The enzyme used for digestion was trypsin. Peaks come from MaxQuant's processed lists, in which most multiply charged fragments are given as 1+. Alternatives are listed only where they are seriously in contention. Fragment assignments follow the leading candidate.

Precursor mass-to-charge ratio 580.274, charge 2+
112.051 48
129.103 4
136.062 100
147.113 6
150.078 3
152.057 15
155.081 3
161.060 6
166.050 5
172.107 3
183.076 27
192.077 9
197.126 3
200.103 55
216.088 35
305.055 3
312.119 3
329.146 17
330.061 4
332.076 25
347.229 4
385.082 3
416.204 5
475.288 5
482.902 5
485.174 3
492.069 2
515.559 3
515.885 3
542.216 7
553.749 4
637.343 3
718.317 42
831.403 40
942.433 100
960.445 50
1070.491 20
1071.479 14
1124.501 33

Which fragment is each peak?
| m/z | ion |
|---|---|
| 147.113 | y1 +K |
| 347.229 | y3 +SL |
| 475.288 | y4 +Q |
| 718.317 | y5 +Y(ph) |
| 831.403 | y6 +I |
| 416.204 | y6²⁺ |
| 960.445 | y7 +E |
| 200.103 | b2 +AQ |
| 329.146 | b3 +E |
| 129.103 | y1-H2O |
| 942.433 | y7-H2O |
| 1070.491 | y8-H2O |
| 1071.479 | y8-NH3 |
| 183.076 | b2-NH3 |
| 312.119 | b3-NH3 |
| 172.107 | a2 |

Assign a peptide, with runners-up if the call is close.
{"AQEIY(ph)QSLK": "99%"}

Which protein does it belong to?
SH2 domain-containing protein (A0A913WW29), residues 361 to 369.

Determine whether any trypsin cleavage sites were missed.
It has none.

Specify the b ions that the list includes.
b2 and b3.